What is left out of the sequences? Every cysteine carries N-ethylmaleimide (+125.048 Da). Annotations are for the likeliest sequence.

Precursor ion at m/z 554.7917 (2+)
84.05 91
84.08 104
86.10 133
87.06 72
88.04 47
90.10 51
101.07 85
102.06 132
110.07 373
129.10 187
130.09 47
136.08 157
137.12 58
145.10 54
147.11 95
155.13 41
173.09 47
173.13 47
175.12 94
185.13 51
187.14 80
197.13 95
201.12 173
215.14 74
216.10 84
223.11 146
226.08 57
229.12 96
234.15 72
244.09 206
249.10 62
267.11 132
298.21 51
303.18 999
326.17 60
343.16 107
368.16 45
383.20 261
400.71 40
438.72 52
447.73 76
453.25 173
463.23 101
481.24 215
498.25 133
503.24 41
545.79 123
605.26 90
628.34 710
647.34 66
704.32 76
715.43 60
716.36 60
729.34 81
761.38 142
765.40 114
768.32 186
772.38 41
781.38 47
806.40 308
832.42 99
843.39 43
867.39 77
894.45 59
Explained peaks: y2 303.18, y5 628.34, immonium H 110.07, b7 806.40, y6++ 383.20, b4 481.24, internal DQ 244.09, a4 453.25, immonium L/I 86.10, y8++ 498.25, internal EH 267.11, immonium E 102.06, prec-H2O++ 545.79, y6 765.40, b4-H2O 463.23, b2-H2O 197.13, y1 175.12, immonium E-H2O 84.05, immonium Q 101.07, internal DQ-CO 216.10, a2 187.14, y7++ 447.73, b2 215.14, internal EH-H2O 249.10, b3-H2O 326.17, y7 894.45, y7-H2O++ 438.72, immonium D 88.04, internal TEH 368.16
Candidates:
1) LTEHPIDQR (99%)
Molecular formula: C47H77N15O16 | Theoretical neutral mass: 1107.5673 Da | Error: +1.4 ppm | Backbone bonds with an ion: 6 of 8 | From protein: Probable ATP-dependent RNA helicase Dbp45A (Dbp45A, Q07886) | Protein positions: 375-383 | Taxon: Drosophila melanogaster | Precursor neutral mass: 1107.569 Da | Stretches of unproven order: P5-D7
Likely interfering peptide: VEDKEQVANGEQVSK, charge 3, m/z 553.95; its peaks: y1 147.11, b2 229.12, y2 234.15, y6 647.34, b6 729.34, y7 761.38, y8 832.42

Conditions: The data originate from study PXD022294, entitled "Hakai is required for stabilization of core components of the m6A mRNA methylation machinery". Taxon: Drosophila melanogaster. Recorded for this sample: strain: S2R+; material: cells; silac mix: Hakai knockdown (heavy) vs lacZ control knockdown (light), forward. The proteins had been digested by trypsin. Note that the data were acquired on Q Exactive Plus with HCD fragmentation.